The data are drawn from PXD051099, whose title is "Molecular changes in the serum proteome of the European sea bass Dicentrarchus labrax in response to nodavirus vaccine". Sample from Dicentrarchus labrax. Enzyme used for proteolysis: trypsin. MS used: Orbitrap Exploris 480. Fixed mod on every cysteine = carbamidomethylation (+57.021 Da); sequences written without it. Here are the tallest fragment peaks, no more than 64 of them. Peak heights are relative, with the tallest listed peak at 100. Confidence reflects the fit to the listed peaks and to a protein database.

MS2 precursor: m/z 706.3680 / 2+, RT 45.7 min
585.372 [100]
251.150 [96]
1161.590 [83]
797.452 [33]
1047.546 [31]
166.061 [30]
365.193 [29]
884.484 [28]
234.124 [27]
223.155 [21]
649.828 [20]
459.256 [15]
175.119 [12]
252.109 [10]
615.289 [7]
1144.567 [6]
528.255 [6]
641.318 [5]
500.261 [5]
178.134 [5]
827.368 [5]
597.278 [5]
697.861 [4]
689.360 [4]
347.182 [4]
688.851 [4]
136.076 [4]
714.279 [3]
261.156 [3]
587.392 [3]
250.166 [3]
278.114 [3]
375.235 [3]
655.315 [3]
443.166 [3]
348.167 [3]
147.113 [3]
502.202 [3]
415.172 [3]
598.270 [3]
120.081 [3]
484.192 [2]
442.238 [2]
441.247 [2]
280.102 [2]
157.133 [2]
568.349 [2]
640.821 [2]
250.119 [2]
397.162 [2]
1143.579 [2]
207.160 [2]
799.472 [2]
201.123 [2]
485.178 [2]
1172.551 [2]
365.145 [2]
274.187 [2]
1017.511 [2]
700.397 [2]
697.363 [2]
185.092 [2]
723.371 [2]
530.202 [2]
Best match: LHNYSPDPITVR - 99%
Monoisotopic mass: 1410.7256 Da | Mass error: -2.9 ppm | Bond coverage: 10 of 11 | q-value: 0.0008 | Protein match: Complement component c3-1 (C3, F8R8R0) | Position in protein: 842-853 | Specificity: one end was not made by the enzyme | Order not fixed by the main ion series: P8-I9
Explained peaks: 136.076: imm(Y) | 175.119: y1+ | 185.092: int SP | 201.123: int TV | 223.155: a2+ | 250.119: int NY-CO | 251.150: b2+ | 252.109: int HN | 274.187: y2+ | 278.114: int NY | 347.182: b3-H2O+ | 348.167: b3-NH3+ | 365.145: int NYS | 365.193: b3+ | 375.235: y3+ | 415.172: int HNY | 500.261: a4+ | 502.202: int HNYS | 528.255: b4+ | 568.349: y5-NH3+ | 585.372: y5+ | 597.278: b5-H2O+ | 615.289: b5+ | 640.821: y11-H2O++ | 641.318: y11-NH3++ | 649.828: y11++ | 697.363: precursor-H2O++ | 697.861: precursor-NH3++ | 700.397: y6+ | 797.452: y7+ | 827.368: b7+ | 884.484: y8+ | 1047.546: y9+ | 1143.579: y10-H2O+ | 1144.567: y10-NH3+ | 1161.590: y10+